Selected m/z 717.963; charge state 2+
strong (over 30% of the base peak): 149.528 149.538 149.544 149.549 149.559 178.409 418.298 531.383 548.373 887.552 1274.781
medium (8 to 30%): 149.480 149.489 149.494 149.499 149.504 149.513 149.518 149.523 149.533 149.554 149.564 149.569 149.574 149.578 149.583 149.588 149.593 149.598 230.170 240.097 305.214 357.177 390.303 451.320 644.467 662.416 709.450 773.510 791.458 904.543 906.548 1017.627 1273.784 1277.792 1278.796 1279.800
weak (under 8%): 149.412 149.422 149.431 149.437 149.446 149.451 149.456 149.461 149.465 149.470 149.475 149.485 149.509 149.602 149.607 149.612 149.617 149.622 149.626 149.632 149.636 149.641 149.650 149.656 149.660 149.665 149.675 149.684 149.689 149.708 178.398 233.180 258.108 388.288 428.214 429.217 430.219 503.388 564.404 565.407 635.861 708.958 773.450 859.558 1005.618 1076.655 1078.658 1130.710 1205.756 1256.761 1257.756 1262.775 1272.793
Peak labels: 451.320 -> y1 +K(+304.21); 548.373 -> y2 +P; 662.416 -> y3 +N; 791.458 -> y4 +E; 904.543 -> y5 +L; 1017.627 -> y6 +L; 418.298 -> b1 +(+304.21)-L; 531.383 -> b2 +L; 644.467 -> b3 +L; 773.510 -> b4 +E; 887.552 -> b5 +N; 773.450 -> y4-H2O; 390.303 -> a1; 503.388 -> a2; 859.558 -> a5; 708.958 -> precursor-H2O^2; 709.450 -> precursor-NH3^2; 357.177 -> int(LEN); 305.214 -> intact tag
Leading candidate: (+304.21)-LLLENPK(+304.21)
Certainty: 70%
Competing matches: (+304.21)-ILIENPK(+304.21), 25%

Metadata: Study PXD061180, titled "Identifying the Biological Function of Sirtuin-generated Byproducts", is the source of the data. This one is from Homo sapiens. Sample conditions: strain: HCT116; material: cell lysate; extract: soluble fraction after 48-58 °C heat gradient; multiplexed treatments: water control, O-acetyl-ADP-ribose, ADP-ribose, nicotinamide, NAD, AMP (1 mM each). The sample was digested using trypsin. The peptide ions were fragmented by HCD; the mass spectrometer was Orbitrap Fusion Lumos.